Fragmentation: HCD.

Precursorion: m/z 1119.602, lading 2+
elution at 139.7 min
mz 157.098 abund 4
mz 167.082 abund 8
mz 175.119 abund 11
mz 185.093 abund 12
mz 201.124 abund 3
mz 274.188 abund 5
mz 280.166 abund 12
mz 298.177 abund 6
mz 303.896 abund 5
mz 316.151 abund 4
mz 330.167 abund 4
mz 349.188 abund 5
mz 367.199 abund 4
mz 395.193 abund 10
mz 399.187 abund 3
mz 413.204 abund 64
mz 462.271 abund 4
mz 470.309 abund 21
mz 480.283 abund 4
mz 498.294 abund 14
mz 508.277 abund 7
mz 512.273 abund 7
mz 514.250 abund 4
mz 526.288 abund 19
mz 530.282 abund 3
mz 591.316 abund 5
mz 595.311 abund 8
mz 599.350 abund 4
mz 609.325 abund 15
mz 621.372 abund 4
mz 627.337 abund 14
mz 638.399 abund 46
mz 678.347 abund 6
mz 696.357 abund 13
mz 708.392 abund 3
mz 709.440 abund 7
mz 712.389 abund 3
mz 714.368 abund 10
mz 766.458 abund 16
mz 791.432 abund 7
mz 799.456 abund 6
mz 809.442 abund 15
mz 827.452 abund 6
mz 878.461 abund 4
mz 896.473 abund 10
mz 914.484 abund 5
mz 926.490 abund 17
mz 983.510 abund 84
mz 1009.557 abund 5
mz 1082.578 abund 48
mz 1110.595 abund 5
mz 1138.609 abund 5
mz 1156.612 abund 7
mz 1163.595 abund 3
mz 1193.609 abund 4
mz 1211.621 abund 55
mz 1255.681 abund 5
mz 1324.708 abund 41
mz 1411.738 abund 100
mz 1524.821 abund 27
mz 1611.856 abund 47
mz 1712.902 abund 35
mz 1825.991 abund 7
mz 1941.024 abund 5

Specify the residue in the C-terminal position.
It is arginine (R).

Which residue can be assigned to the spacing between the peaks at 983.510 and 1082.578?
Gap of 99.068 observed, consistent with residue mass 99.068 for valine (V).

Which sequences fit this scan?
PSLDLTSLSLEVGC(cam)GAPAPVVR (almost certain)

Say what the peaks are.
175.119 y1 +R, 274.188 y2 +V, 470.309 y4 +PV, 638.399 y6 +PA, 709.440 y7 +A, 766.458 y8 +G, 926.490 y9 +C(cam), 983.510 y10 +G, 1082.578 y11 +V, 1211.621 y12 +E, 1324.708 y13 +L, 1411.738 y14 +S, 1524.821 y15 +L, 1611.856 y16 +S, 1712.902 y17 +T, 1825.991 y18 +L, 1941.024 y19 +D, 185.093 b2 +PS, 298.177 b3 +L, 413.204 b4 +D, 526.288 b5 +L, 627.337 b6 +T, 714.368 b7 +S, 827.452 b8 +L, 914.484 b9 +S, 1156.612 b11 +LE, 1255.681 b12 +V, 621.372 y6-NH3, 1193.609 y12-H2O, 167.082 b2-H2O, 280.166 b3-H2O, 395.193 b4-H2O, 508.277 b5-H2O, 609.325 b6-H2O, 696.357 b7-H2O, 809.442 b8-H2O, 896.473 b9-H2O, 1009.557 b10-H2O, 1138.609 b11-H2O, 157.098 a2, 498.294 a5, 799.456 a8, 1110.595 precursor-H2O 2+, 201.124 SL internal, 316.151 SLD internal, 330.167 DLT internal

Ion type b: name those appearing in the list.
b2, b3, b4, b5, b6, b7, b8, b9, b11 and b12.

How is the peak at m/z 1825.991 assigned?
Assignment for m/z 1825.991: y18, i.e. the last 18 residues (LTSLSLEVGCGAPAPVVR), charge 1+.